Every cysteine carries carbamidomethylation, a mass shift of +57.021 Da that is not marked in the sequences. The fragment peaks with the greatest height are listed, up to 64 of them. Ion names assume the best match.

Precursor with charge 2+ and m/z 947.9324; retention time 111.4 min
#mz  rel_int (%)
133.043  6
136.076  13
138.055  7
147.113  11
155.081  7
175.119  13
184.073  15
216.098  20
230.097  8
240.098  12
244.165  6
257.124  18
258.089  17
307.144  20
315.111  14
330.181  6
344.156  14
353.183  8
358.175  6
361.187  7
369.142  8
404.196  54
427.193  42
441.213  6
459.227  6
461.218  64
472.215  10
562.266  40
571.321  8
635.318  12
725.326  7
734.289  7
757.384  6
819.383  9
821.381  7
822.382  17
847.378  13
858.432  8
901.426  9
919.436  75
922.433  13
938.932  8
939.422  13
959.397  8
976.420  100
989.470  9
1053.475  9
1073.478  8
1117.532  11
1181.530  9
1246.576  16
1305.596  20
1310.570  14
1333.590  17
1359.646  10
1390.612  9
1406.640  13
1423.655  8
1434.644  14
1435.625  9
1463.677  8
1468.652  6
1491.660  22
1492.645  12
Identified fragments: 175.119 is y1 +R | 635.318 is y5 | 821.381 is y7 +AD | 922.433 is y8 +T | 1053.475 is y9 +M | 1181.530 is y10 +Q | 1310.570 is y11 +E | 1423.655 is y12 +L | 216.098 is b2 +SQ | 344.156 is b3 +Q | 472.215 is b4 +Q | 571.321 is y5-CH4SO | 757.384 is y7-CH4SO | 858.432 is y8-CH4SO | 989.470 is y9-CH4SO | 1117.532 is y10-CH4SO | 1246.576 is y11-CH4SO | 1406.640 is y12-NH3 | 938.932 is precursor-H2O++ | 939.422 is precursor-NH3++
Likeliest peptide: SQQQLEQMTADLAM(ox)ER (highly likely)
Formula: C75H127N23O30S2
Calculated monoisotopic mass: 1893.8561 Da
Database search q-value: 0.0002
Protein: Non-muscle myosin heavy chain II (nmy-2, Q22869)
Precursor neutral mass: 1893.850 Da
Stretches of unproven order: S1-Q2, A10-D11, L12-E15

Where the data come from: The study's record names Caenorhabditis elegans and Homo sapiens. The protease here was trypsin. Peptides were fragmented with HCD and the spectra were recorded on Q Exactive HF.